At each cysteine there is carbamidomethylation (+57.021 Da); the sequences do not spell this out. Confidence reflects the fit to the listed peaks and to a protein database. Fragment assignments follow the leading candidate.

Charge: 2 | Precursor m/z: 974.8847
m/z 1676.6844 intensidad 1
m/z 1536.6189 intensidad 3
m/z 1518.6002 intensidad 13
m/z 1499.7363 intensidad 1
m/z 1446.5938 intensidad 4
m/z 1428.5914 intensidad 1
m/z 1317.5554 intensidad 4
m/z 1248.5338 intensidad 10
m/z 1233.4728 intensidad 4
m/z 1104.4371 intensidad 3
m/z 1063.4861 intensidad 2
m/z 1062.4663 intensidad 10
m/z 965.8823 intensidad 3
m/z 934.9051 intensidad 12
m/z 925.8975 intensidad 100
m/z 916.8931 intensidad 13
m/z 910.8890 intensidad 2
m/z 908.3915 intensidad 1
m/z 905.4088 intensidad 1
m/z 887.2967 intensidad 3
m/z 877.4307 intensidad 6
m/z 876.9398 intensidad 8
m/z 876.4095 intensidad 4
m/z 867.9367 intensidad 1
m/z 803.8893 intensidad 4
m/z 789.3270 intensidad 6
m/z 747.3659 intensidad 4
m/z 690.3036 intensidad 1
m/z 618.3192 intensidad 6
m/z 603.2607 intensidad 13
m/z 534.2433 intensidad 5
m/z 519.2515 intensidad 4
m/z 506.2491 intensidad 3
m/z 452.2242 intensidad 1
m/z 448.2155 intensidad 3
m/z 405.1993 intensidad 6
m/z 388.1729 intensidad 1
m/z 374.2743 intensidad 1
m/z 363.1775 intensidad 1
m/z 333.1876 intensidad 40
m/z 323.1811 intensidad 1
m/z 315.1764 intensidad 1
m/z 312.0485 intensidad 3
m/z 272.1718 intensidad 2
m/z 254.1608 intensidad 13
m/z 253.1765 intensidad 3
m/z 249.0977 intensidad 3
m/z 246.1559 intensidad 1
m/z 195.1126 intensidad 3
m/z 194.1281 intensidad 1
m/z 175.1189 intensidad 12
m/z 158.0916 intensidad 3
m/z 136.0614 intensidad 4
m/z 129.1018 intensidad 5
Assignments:
| m/z | ion |
|---|---|
| 925.8975 | precursor-H3PO4²⁺ |
| 333.1876 | y3 |
| 603.2607 | b5-H3PO4 |
| 1518.6002 | b14-H3PO4 |
| 175.1189 | y1 |
| 1062.4663 | y10 |
| 1248.5338 | y12 |
| 618.3192 | y6 |
| 405.1993 | b3 |
| 789.3270 | b7-H3PO4 |
| 534.2433 | b4 |
| 1317.5554 | y13-H3PO4 |
| 1233.4728 | b11-H3PO4 |
| 876.4095 | y8 |
| 747.3659 | y7 |
| 519.2515 | y5 |
| 1446.5938 | y14-H3PO4 |
| 158.0916 | y1-NH3 |
| 965.8823 | precursor-H2O²⁺ |
| 448.2155 | y4 |
| 249.0977 | b2 |
| 887.2967 | b7 |
| 1104.4371 | b10-H3PO4 |
| 506.2491 | a4 |
| 388.1729 | b3-NH3 |
| 315.1764 | y3-H2O |
| 1676.6844 | b16-H3PO4 |
| 246.1559 | y2 |
Match: (-17.03)-QHRES(+79.97)GEGEEEVADSAR
Confidence: very strong, 99%
Could also be: -
PTMs: cyclisation to pyroglutamate on the N-terminus and phosphorylation on S5
Molecular formula: C73H114N25O36P
Theoretical neutral mass: 1947.7596 Da
Mass error: -2.4 ppm
Share of listed intensity explained: 74%
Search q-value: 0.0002
Species: Mus musculus
Stretches of unproven order: Q1-H2, G6-E7, G8-E9

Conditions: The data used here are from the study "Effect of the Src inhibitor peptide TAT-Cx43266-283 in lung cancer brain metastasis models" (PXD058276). The origin of the sample is Mus musculus. Experimental condition: extract: phosphopeptides (titanium dioxide enrichment). Digestion of the proteins employed trypsin. Measurements were performed with Q Exactive as the instrument.